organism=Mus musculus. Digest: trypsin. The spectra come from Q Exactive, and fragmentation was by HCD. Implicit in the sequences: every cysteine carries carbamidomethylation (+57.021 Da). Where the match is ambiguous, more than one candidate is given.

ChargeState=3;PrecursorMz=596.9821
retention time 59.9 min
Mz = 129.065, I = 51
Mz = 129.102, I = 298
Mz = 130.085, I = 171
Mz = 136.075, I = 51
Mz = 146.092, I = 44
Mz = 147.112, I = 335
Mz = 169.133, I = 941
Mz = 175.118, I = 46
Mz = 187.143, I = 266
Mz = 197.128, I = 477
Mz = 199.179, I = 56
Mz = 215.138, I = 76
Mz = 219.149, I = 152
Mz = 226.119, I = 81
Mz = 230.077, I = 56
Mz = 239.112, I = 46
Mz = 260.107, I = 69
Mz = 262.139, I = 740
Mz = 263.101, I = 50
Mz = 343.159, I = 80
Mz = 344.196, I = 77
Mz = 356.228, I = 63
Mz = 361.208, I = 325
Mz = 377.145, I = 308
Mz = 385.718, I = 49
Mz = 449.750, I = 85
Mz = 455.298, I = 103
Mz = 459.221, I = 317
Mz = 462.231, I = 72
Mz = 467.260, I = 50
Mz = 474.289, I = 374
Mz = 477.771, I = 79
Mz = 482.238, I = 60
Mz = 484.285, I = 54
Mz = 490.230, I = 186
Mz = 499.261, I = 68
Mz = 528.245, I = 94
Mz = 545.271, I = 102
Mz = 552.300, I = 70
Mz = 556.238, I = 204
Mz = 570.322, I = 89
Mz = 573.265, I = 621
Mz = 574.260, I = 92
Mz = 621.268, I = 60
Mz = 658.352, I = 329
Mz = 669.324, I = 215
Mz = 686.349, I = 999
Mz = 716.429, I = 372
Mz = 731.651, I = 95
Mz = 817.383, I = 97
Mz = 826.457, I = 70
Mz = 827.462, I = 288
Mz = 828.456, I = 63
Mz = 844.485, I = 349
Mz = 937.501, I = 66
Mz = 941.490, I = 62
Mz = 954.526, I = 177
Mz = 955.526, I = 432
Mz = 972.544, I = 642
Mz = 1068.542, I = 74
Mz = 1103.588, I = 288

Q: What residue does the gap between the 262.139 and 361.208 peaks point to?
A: Delta = 99.069; match: valine (V) (residue mass 99.068).

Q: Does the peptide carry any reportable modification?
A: Yes, specifically a diglycine remnant of ubiquitin on K10.

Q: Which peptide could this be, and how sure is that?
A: PVFDNLMQQK[+114.0429]LVDK (99%)

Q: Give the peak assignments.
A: [(686.349, "b6"), (169.133, "a2"), (262.139, "y2"), (972.544, "y7"), (573.265, "b5"), (197.128, "b2"), (955.526, "y7-NH3"), (474.289, "y4"), (716.429, "y5"), (844.485, "y6"), (147.112, "y1"), (658.352, "a6"), (361.208, "y3"), (459.221, "b4"), (377.145, "internal FDN"), (129.102, "y1-H2O"), (827.462, "y6-NH3"), (1103.588, "y8"), (669.324, "b6-NH3"), (556.238, "b5-NH3"), (490.230, "internal FDNL"), (954.526, "y7-H2O"), (130.085, "y1-NH3"), (455.298, "internal K[+114.0429]LV"), (545.271, "a5"), (817.383, "b7"), (570.322, "internal K[+114.0429]LVD"), (343.159, "internal DNL"), (477.771, "y7-H2O++"), (344.196, "b3"), (552.300, "y8++"), (260.107, "internal MQ"), (499.261, "internal QQK[+114.0429]"), (356.228, "internal K[+114.0429]L"), (230.077, "internal DN"), (484.285, "internal QK[+114.0429]L"), (263.101, "internal FD")]